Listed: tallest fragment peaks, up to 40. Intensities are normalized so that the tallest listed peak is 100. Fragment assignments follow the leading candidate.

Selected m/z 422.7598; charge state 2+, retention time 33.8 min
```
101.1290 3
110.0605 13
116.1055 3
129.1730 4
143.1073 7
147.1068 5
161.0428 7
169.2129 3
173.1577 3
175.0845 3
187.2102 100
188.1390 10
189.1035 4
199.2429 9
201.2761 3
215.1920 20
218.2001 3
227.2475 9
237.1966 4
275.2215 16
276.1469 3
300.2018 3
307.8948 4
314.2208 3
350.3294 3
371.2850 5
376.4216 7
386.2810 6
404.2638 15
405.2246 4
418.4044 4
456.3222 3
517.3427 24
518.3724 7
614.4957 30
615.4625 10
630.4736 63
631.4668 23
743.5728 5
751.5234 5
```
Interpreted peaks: no ion series assigned
Interpretation: TLLLEGAK, probability 0.60
Precursor neutral mass: 843.505 Da

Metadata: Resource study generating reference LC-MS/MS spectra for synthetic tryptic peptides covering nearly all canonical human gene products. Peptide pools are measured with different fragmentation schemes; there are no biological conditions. Sample details: run type: standard. Ion dissociation was performed by HCD. No biological sample was used; the peptides were synthesised.